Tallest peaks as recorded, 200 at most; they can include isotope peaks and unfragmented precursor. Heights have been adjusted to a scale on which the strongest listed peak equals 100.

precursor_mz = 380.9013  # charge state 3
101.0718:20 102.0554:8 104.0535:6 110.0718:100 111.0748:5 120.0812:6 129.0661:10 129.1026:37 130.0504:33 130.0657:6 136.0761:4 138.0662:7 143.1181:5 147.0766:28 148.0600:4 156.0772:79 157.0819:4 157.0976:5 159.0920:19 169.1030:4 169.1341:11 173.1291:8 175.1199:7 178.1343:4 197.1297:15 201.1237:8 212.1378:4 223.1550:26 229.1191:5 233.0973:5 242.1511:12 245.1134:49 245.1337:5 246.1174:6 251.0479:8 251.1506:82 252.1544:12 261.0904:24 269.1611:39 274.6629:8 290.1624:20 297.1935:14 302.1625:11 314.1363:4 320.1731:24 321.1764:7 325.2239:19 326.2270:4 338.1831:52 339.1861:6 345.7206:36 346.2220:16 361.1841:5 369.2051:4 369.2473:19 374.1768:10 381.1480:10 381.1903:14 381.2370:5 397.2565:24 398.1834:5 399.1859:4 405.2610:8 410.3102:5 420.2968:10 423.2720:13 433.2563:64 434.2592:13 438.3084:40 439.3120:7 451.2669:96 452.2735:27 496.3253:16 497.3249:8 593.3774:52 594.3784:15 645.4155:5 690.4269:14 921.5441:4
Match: HLSLPPVKLH [very high]
Modified residues: none
Molecular formula: C54H89N15O12
Calculated mass: 1139.6815 Da
Precursor mass error: +0.5 ppm
Matched intensity: 67%
Source protein: Iron-sulfur cluster assembly protein (AXG93_4009s1160, A0A176W4R6)
Position in protein: 121-130
Organism: Marchantia polymorpha
Measured neutral mass: 1139.682 Da
Peptide ends: one end was not made by the enzyme
Fragment assignments: 110.0718 [immonium H] | 111.0748 [immonium H M+1] | 138.0662 [y1-H2O] | 156.0772 [y1] | 157.0819 [y1 M+1] | 169.1341 [internal PV-CO] | 173.1291 [internal LS-CO] | 197.1297 [internal PV] | 201.1237 [internal LS] | 223.1550 [a2] | 251.1506 [b2] | 252.1544 [b2 M+1] | 269.1611 [y2] | 274.6629 [b5++] | 297.1935 [y5++] | 320.1731 [b3-H2O] | 321.1764 [b3-H2O M+1] | 325.2239 [internal PVK] | 326.2270 [internal PVK M+1] | 338.1831 [b3] | 339.1861 [b3 M+1] | 345.7206 [y6++] | 346.2220 [y6++ M+1] | 397.2565 [y3] | 423.2720 [a4] | 433.2563 [b4-H2O] | 434.2592 [b4-H2O M+1] | 438.3084 [internal PVKL] | 439.3120 [internal PVKL M+1] | 451.2669 [b4] | 452.2735 [b4 M+1] | 496.3253 [y4] | 497.3249 [y4 M+1] | 593.3774 [y5] | 594.3784 [y5 M+1] | 690.4269 [y6]

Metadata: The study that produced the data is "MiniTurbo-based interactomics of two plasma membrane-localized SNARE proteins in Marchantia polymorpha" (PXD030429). Derived from Marchantia polymorpha. Streptavidin or Myc-Trap pulldown, on-bead trypsin digestion, stage-tip desalting; nanoLC C18 (EASY-nLC) coupled to Q Exactive (Plus), DDA Top10/Top15 HCD. The peptides result from digestion with trypsin. The fragmentation method was HCD, and the measurements were made on Q Exactive.